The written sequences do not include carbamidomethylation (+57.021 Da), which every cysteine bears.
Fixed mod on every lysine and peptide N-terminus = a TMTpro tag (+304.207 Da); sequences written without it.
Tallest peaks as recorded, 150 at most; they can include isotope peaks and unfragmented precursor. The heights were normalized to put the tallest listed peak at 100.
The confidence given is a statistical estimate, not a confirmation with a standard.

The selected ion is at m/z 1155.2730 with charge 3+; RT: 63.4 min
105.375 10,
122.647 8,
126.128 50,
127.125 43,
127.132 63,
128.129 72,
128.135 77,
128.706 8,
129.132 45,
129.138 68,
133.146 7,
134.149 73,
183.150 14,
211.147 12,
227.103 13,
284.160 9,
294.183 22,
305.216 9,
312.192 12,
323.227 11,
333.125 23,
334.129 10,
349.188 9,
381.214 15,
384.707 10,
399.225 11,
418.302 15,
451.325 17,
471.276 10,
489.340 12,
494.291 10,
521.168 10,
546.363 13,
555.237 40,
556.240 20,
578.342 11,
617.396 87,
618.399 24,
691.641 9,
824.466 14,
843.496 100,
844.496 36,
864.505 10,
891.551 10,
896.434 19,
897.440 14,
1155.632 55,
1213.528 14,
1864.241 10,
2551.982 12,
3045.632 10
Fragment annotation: y4 = 555.237, y7 = 896.434, y10 = 1213.528, b1 = 418.302, b2 = 489.340, b3 = 546.363, b4 = 617.396, b6 = 843.496, internal-PL-CO = 183.150, internal-PL = 211.147, internal-PE = 227.103, internal-PLT-H2O = 294.183, internal-PLT = 312.192, internal-PSLT = 399.225, tag ion = 305.216, reporter ion = 126.128, reporter ion = 127.125, reporter ion = 127.132, reporter ion = 128.129, reporter ion = 128.135, reporter ion = 129.132, reporter ion = 129.138, reporter ion = 133.146, reporter ion = 134.149, y4 isotope = 556.240, b4 isotope = 618.399, b6 isotope = 844.496, y7 isotope = 897.440
Best candidate: IAGAPEPLTVTAPSLTIAENMADLIDGYCR, fairly confident
Modifications: only the fixed ones
Theoretical neutral mass: 3462.7699 Da
Error: +7.9 ppm
Share of listed intensity explained: 77%
Cleavages seen: 8 of 29
From protein: Focal adhesion kinase 1 (Ptk2, P34152)
Position in protein: 320-349
Neutral mass: 3462.797 Da
Order not fixed by the main ion series: P5-E6, P7-N20, M21-D23, L24-D26, G27-R30

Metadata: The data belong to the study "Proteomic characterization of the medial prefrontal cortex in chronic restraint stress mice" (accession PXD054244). The sample derives from Mus musculus. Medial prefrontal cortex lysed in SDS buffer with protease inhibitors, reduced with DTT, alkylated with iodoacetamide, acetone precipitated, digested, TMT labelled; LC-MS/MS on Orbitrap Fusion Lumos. For digestion, trypsin was used. Acquisition was done on Orbitrap Fusion Lumos.